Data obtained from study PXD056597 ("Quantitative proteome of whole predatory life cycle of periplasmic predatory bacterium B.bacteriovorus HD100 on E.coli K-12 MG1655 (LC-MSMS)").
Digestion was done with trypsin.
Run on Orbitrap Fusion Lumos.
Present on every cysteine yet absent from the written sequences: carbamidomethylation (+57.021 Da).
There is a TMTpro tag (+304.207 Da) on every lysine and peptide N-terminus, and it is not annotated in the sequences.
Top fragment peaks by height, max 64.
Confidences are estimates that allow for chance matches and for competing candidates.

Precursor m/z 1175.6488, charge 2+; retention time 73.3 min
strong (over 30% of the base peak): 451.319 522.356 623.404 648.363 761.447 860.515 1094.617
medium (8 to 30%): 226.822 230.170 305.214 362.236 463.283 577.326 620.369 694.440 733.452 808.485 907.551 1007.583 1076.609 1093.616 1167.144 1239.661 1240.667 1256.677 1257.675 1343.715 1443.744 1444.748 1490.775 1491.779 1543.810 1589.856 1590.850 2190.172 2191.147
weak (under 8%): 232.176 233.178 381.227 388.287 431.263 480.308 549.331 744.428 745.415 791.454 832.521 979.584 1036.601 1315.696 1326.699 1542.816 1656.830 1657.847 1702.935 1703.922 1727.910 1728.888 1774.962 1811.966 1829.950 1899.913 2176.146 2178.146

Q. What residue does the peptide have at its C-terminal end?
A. Lysine (K)

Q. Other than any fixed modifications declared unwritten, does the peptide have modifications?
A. Nope.

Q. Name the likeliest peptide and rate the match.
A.
1. GTNAIVFSYGEVNATAK, probability 99%

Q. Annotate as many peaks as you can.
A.
305.214 → cleaved tag
362.236 → b1+
431.263 → int. AIVF
451.319 → y1+
463.283 → b2+
522.356 → y2+
549.331 → a3+
577.326 → b3+
620.369 → a4+
623.404 → y3+
648.363 → b4+
694.440 → y4+
733.452 → a5+
761.447 → b5+
791.454 → y5-NH3+
808.485 → y5+
832.521 → a6+
860.515 → b6+
907.551 → y6+
979.584 → a7+
1007.583 → b7+
1036.601 → y7+
1076.609 → b8-H2O+
1093.616 → y8+
1094.617 → b8+
1167.144 → precursor-NH3++
1239.661 → b9-H2O+
1240.667 → b9-H2O+ isotope
1256.677 → y9+
1257.675 → b9+
1343.715 → y10+
1443.744 → b11+
1444.748 → b11+ isotope
1490.775 → y11+
1491.779 → y11+ isotope
1542.816 → b12+
1543.810 → b12+ isotope
1589.856 → y12+
1590.850 → y12+ isotope
1702.935 → y13+

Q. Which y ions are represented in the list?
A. y1, y2, y3, y4, y5, y6, y7, y8, y9, y10, y11, y12 and y13.

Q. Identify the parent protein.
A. Large ribosomal subunit protein uL10 (rplJ, Q6MJ05), residues 85 to 101.

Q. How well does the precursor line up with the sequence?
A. Theoretical m/z = 1175.6486, thus error = +0.2 ppm.